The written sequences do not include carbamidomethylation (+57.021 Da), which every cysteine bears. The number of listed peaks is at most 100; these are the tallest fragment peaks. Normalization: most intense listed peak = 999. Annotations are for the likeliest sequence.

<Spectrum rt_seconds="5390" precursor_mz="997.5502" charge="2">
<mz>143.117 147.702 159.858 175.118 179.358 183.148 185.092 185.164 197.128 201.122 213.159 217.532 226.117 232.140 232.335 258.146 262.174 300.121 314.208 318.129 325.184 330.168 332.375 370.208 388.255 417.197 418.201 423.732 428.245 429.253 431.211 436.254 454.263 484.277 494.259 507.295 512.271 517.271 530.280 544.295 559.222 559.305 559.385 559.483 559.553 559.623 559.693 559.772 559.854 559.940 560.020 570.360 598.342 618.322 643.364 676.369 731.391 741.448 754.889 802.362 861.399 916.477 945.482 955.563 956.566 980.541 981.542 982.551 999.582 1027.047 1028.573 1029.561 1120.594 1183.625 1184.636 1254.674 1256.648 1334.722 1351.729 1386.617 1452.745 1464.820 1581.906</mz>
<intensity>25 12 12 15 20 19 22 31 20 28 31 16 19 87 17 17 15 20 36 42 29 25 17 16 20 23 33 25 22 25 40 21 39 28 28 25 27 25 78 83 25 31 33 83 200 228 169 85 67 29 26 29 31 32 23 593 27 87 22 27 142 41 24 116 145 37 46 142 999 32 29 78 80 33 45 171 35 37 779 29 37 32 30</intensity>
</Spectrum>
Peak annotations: [(175.118, "y1"), (232.140, "y2"), (418.201, "y4"), (517.271, "y5"), (618.322, "y6"), (916.477, "y9"), (1029.561, "y10"), (1254.674, "y12"), (1351.729, "y13"), (676.369, "y13^2"), (1464.820, "y14"), (213.159, "b2"), (314.208, "b3"), (530.280, "b5"), (643.364, "b6"), (512.271, "b5-H2O"), (185.164, "a2"), (318.129, "int TTD"), (417.197, "int VTTD"), (431.211, "int TTDL"), (436.254, "int LPPQ")]
Interpretation: LVTTDLPPQLANLTVAN[Deamidated]GR - secure, 99%
Modifications: deamidation on N17
Calculated mass: 1993.0844 Da
Error: +0.7 ppm
Bond coverage: 12 of 18
Protein match: Mediator of RNA polymerase II transcription subunit 14 (MED14, O60244)
Species: Homo sapiens
Measured neutral mass: 1993.086 Da
Residues whose order the peaks leave open: L1-V2, T4-D5, P8-Q9, A11-L13, A16-N17

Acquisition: Taxonomy: Homo sapiens. Recorded for this sample: strain: NB4; material: cells; medium: RPMI-1640; method: label-free nanoLC-MS/MS, Q Exactive, Top10 HCD. Proteolytic enzyme: trypsin. MS/MS fragmentation: HCD.